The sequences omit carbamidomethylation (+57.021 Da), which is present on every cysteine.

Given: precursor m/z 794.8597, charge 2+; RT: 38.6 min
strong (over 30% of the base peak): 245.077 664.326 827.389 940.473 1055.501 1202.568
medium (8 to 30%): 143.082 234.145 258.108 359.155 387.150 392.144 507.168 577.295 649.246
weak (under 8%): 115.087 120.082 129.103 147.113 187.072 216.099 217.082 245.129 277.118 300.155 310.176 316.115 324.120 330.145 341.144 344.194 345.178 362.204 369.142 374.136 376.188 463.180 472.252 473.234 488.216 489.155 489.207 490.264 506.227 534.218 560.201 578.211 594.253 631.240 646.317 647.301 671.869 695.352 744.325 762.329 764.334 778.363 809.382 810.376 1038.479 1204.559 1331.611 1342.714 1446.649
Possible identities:
1. AADQ(deam)FDIYSSQQSK (0.99)
PTMs: deamidation on Q4; Calculated mass: 1587.7053 Da; Mass error: -0.3 ppm; Species: Homo sapiens; Precursor neutral mass: 1587.705 Da; Order not shown by the fragments: none
Assigned peaks: 115.087 is a2+, 120.082 is imm F, 129.103 is y1-H2O+, 143.082 is b2+, 147.113 is y1+, 187.072 is internal-AD, 216.099 is internal-SQ, 217.082 is internal-DQ(deam)-CO, 234.145 is y2+, 245.077 is internal-DQ(deam), 258.108 is b3+, 277.118 is internal-Q(deam)F, 316.115 is internal-ADQ(deam), 344.194 is y3-H2O+, 345.178 is y3-NH3+, 359.155 is a4+, 362.204 is y3+, 369.142 is b4-H2O+, 376.188 is internal-FDI, 387.150 is b4+, 392.144 is internal-DQ(deam)F, 463.180 is internal-ADQ(deam)F, 472.252 is y4-H2O+, 473.234 is y4-NH3+, 490.264 is y4+, 506.227 is a5+, 507.168 is internal-DQ(deam)FD, 534.218 is b5+, 577.295 is y5+, 631.240 is b6-H2O+, 646.317 is y6-H2O+, 647.301 is y6-NH3+, 649.246 is b6+, 664.326 is y6+, 744.325 is b7-H2O+, 762.329 is b7+, 809.382 is y7-H2O+, 827.389 is y7+, 940.473 is y8+, 1038.479 is y9-NH3+, 1055.501 is y9+, 1202.568 is y10+, 1331.611 is y11+, 1446.649 is y12+

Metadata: The sample originates from Homo sapiens. Cleavage enzyme: trypsin. For these spectra the fragmentation method was HCD.